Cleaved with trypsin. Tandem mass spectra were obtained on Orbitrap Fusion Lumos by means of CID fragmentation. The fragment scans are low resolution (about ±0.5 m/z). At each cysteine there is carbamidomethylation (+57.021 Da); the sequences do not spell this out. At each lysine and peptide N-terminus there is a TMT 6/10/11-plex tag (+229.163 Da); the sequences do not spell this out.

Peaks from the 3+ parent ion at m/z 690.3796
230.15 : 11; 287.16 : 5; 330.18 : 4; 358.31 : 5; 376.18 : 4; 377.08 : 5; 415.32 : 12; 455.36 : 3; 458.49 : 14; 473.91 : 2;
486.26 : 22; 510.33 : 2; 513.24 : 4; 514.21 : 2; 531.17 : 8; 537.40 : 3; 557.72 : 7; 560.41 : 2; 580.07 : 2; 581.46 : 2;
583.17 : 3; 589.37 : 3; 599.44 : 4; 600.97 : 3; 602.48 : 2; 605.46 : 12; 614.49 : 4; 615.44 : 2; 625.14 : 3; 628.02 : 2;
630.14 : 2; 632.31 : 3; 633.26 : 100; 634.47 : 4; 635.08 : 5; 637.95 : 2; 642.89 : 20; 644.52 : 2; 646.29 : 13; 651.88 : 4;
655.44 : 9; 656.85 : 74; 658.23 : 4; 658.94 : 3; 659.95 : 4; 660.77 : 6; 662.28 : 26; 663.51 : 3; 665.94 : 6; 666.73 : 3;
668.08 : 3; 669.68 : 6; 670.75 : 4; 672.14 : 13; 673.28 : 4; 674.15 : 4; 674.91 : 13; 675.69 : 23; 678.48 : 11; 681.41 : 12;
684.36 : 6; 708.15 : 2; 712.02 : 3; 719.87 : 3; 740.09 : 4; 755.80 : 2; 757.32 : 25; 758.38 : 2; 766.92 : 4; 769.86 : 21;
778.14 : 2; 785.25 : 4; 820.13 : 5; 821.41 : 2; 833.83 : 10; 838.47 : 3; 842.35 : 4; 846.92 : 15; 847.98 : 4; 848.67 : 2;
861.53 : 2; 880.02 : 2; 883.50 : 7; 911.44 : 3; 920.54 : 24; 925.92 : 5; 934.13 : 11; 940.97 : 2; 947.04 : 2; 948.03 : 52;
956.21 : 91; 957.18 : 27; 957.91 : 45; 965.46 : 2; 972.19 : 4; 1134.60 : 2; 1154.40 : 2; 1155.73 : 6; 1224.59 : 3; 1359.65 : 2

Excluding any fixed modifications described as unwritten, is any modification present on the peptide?
None to report.

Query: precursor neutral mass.
From (m/z − 1.00728) × 3 we get 2068.117 Da.

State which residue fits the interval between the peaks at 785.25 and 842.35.
Delta = 57.10; match: glycine (G) (residue mass 57.02).

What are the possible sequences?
{"FCFTGLKPEQVER": "high, 99%"}

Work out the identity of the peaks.
513.24  y4-H2O
531.17  y4
537.40  b2
605.46  y8-H2O++
614.49  y8++
642.89  y9++
656.85  b7++
757.32  y6
758.38  y6 M+1
766.92  y11++
769.86  b9++
785.25  b4
833.83  b10++
842.35  b5
846.92  y12++
883.50  b11++
948.03  b12++